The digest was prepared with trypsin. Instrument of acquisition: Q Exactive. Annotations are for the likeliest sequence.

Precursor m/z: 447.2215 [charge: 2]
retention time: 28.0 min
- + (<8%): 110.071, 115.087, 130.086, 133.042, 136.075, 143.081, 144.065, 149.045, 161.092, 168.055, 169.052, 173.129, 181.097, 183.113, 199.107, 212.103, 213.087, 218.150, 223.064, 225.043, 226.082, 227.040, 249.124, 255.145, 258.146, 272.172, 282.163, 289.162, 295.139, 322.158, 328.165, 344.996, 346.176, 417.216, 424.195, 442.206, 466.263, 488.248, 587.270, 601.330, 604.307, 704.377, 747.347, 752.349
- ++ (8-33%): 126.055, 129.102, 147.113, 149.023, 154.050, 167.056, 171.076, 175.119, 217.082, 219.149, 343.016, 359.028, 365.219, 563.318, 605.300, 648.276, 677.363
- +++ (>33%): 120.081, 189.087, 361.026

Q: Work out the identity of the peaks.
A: 120.081 [imm. F], 129.102 [y1-H2O], 130.086 [y1-NH3], 147.113 [y1], 189.087 [a2], 217.082 [b2], 218.150 [y2], 282.163 [y5 2+], 328.165 [int PTF-H2O], 346.176 [int PTF], 365.219 [y3], 417.216 [int PTFA], 466.263 [y4], 563.318 [y5], 677.363 [y6]

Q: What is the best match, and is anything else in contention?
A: {"SENPTFAK": "99%"}

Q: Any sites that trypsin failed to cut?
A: Missed cleavages: none.

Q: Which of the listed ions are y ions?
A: y1, y2, y3, y4, y5 and y6.

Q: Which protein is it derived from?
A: Uncharacterized protein (LOC104645467, A0A3Q7FBG0), residues 325 to 332.